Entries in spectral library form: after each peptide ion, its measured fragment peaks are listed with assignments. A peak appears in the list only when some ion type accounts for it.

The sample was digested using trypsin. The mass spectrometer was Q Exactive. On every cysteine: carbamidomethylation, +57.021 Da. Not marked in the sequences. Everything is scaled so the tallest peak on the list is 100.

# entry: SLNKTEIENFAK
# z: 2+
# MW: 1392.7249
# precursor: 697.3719
|| # || Mass || abundance (%) || label ||
|| 1 || 120.0782 || 49 || imm. F ||
|| 2 || 129.1026 || 75 || y(1)-H2O ||
|| 3 || 130.0865 || 20 || y(1)-NH3 ||
|| 4 || 147.1129 || 28 || y(1) ||
|| 5 || 173.1288 || 100 || a(2) ||
|| 6 || 200.1394 || 4 || y(2)-H2O ||
|| 7 || 201.1236 || 30 || b(2) ||
|| 8 || 218.1509 || 21 || y(2) ||
|| 9 || 226.0838 || 3 || internal-EN-H2O ||
|| 10 || 228.1338 || 4 || internal-LN ||
|| 11 || 231.0979 || 6 || internal-TE ||
|| 12 || 243.1468 || 20 || internal-NK ||
|| 13 || 244.0927 || 4 || internal-EN ||
|| 14 || 262.1200 || 3 || internal-NF ||
|| 15 || 365.2185 || 12 || y(3) ||
|| 16 || 462.2332 || 4 || y(4)-NH3 ||
|| 17 || 479.2631 || 14 || y(4) ||
|| 18 || 608.3074 || 7 || y(5) ||
|| 19 || 721.3920 || 11 || y(6) ||
|| 20 || 850.4324 || 12 || y(7) ||
|| 21 || 951.4835 || 50 || y(8) ||
|| 22 || 1193.6191 || 6 || y(10) ||
ID confidence: 99%

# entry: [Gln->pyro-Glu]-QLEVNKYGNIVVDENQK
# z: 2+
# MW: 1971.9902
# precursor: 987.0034
|| # || Mass || abundance (%) || label ||
|| 1 || 101.0714 || 15 || imm. Q ||
|| 2 || 102.0557 || 59 || imm. E ||
|| 3 || 129.1027 || 100 || y(1)-H2O ||
|| 4 || 130.0866 || 9 || y(1)-NH3 ||
|| 5 || 136.0750 || 10 || imm. Y ||
|| 6 || 147.1128 || 42 || y(1) ||
|| 7 || 197.1289 || 51 || a(2) ||
|| 8 || 214.1204 || 15 || internal-VN ||
|| 9 || 225.1240 || 50 || b(2) ||
|| 10 || 243.1451 || 57 || internal-NK ||
|| 11 || 245.0785 || 16 || internal-DE ||
|| 12 || 257.1607 || 13 || y(2)-H2O ||
|| 13 || 258.1459 || 43 || y(2)-NH3 ||
|| 14 || 275.1704 || 19 || y(2) ||
|| 15 || 285.1549 || 13 || internal-GNI ||
|| 16 || 354.1664 || 97 || b(3) ||
|| 17 || 359.1175 || 11 || internal-DEN ||
|| 18 || 372.1879 || 17 || y(3)-NH3 ||
|| 19 || 389.2155 || 45 || y(3) ||
|| 20 || 425.2408 || 11 || a(4) ||
|| 21 || 453.2361 || 17 || b(4) ||
|| 22 || 500.2493 || 11 || y(4)-H2O ||
|| 23 || 518.2584 || 15 || y(4) ||
|| 24 || 633.2840 || 74 || y(5) ||
|| 25 || 732.3525 || 59 || y(6) ||
|| 26 || 831.4197 || 21 || y(7) ||
|| 27 || 840.4304 || 13 || b(7)-H2O ||
|| 28 || 858.4379 || 18 || b(7) ||
|| 29 || 1098.5563 || 15 || y(10)-NH3 ||
|| 30 || 1115.5665 || 27 || y(10) ||
|| 31 || 1278.6260 || 22 || y(11) ||
ID confidence: 99%

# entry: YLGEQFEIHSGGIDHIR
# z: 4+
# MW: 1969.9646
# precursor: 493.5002
|| # || Mass || abundance (%) || label ||
|| 1 || 102.0557 || 11 || imm. E ||
|| 2 || 110.0721 || 39 || imm. H ||
|| 3 || 120.0816 || 14 || imm. F ||
|| 4 || 136.0764 || 100 || imm. Y ||
|| 5 || 143.1183 || 2 || internal-LG-CO ||
|| 6 || 159.0772 || 13 || internal-GE-CO ||
|| 7 || 171.1132 || 3 || internal-LG ||
|| 8 || 175.1198 || 11 || y(1) ||
|| 9 || 187.0719 || 9 || internal-GE ||
|| 10 || 213.1356 || 2 || y(3)(2+) ||
|| 11 || 223.1565 || 3 || internal-IH-CO ||
|| 12 || 225.0994 || 4 || internal-HS ||
|| 13 || 248.1404 || 2 || internal-QF-CO ||
|| 14 || 249.1247 || 2 || internal-FE-CO ||
|| 15 || 249.1605 || 24 || a(2) ||
|| 16 || 251.1506 || 5 || internal-IH ||
|| 17 || 253.0943 || 2 || internal-DH ||
|| 18 || 276.1357 || 2 || internal-QF ||
|| 19 || 277.1196 || 5 || internal-FE ||
|| 20 || 277.1554 || 2 || b(2) ||
|| 21 || 288.2046 || 4 || y(2) ||
|| 22 || 315.1321 || 2 || internal-GEQ ||
|| 23 || 387.1674 || 3 || internal-EQF-H2O ||
|| 24 || 405.1774 || 2 || internal-EQF ||
|| 25 || 425.2634 || 22 || y(3) ||
|| 26 || 540.2925 || 6 || y(4) ||
|| 27 || 608.3174 || 2 || y(11)-H2O(2+) ||
|| 28 || 710.3975 || 3 || y(6) ||
|| 29 || 767.4204 || 13 || y(7) ||
|| 30 || 836.4414 || 2 || y(8)-H2O ||
|| 31 || 837.4294 || 4 || y(8)-NH3 ||
|| 32 || 854.4495 || 33 || y(8) ||
|| 33 || 991.5104 || 27 || y(9) ||
|| 34 || 1086.5820 || 2 || y(10)-H2O ||
|| 35 || 1104.6045 || 2 || y(10) ||
|| 36 || 1380.7009 || 3 || y(12) ||
|| 37 || 1491.7479 || 5 || y(13)-NH3 ||
ID confidence: 99%